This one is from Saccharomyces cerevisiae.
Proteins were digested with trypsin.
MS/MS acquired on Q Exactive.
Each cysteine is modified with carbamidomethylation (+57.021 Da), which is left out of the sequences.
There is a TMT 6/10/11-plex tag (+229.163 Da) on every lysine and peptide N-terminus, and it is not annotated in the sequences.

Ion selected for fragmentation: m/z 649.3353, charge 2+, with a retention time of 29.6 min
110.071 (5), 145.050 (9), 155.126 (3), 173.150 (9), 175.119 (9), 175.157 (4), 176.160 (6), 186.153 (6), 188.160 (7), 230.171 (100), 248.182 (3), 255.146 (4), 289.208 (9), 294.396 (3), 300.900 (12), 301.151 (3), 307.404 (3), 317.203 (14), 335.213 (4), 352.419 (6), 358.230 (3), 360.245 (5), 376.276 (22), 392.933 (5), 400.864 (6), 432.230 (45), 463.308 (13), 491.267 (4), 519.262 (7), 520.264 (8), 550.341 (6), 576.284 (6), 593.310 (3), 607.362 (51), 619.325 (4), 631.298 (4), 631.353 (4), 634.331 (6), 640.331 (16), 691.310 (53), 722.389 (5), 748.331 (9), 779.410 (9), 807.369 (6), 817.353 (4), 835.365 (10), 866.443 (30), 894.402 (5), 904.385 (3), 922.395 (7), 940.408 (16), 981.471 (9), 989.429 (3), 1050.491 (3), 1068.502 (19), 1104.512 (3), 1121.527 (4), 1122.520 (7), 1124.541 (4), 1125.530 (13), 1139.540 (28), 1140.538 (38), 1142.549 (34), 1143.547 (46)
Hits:
* SDSGDGSSK, almost certain, 99%
Formula: C46[13C]8H90N12[15N]2O22
Precursor mass error: -0.2 ppm
Backbone bonds with an ion: 8 of 8
Protein's organism: Saccharomyces cerevisiae
Fragment annotation: 376.276: y1, 463.308: y2, 550.341: y3, 607.362: y4, 722.389: y5, 779.410: y6, 866.443: y7, 981.471: y8, 317.203: b1, 432.230: b2, 519.262: b3, 576.284: b4, 691.310: b5, 748.331: b6, 835.365: b7, 922.395: b8, 817.353: b7-H2O, 904.385: b8-H2O, 289.208: a1, 491.267: a3, 807.369: a7, 894.402: a8, 640.331: p-H2O++, 230.171: tag ion